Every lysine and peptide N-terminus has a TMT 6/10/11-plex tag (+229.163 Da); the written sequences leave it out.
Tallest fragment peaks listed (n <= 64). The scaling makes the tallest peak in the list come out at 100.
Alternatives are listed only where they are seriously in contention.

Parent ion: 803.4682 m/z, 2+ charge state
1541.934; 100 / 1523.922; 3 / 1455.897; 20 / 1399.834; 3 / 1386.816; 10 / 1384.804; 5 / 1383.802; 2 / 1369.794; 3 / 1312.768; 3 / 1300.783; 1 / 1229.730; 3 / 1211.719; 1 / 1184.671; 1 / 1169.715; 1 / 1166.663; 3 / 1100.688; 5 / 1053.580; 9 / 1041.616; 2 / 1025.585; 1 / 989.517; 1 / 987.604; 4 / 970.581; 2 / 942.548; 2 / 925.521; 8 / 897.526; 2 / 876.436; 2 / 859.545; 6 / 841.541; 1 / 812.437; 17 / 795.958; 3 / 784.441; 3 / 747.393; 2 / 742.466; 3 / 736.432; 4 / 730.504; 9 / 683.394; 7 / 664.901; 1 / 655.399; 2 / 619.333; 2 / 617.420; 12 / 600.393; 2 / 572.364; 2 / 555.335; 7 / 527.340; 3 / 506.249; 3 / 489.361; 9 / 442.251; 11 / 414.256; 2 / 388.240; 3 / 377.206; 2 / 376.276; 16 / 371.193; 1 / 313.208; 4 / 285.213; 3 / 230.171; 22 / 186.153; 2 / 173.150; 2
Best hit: M[+15.9949]EIQEIQLK (prob. 50%); else M[+15.9949]ELQEIQLK (prob. 50%)
The I/L forms fit the peaks equally well.
Marked peaks (first sequence): cleaved tag at 230.17 | int EIQ at 371.19 | y1 at 376.28 | b1 at 377.21 | b2-CH4SO at 442.25 | y2 at 489.36 | b2 at 506.25 | b3-CH4SO at 555.34 | y3-NH3 at 600.39 | y3 at 617.42 | b3 at 619.33 | b4-CH4SO at 683.39 | y4 at 730.50 | b4 at 747.39 | b5-CH4SO at 812.44 | y5-H2O at 841.54 | y5 at 859.55 | b5 at 876.44 | b6-CH4SO at 925.52 | y6-NH3 at 970.58 | y6 at 987.60 | b6 at 989.52 | b7-CH4SO at 1053.58 | y7 at 1100.69 | b8-CH4SO at 1166.66 | y8-H2O at 1211.72 | y8 at 1229.73

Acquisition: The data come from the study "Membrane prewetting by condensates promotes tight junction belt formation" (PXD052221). In terms of species, the sample is from Canis lupus familiaris. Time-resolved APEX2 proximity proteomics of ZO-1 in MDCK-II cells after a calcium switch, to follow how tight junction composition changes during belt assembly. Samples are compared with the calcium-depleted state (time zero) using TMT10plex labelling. Sample conditions: strain: MDCK-II. Protease used: trypsin. The measurements were made on Orbitrap Fusion Lumos.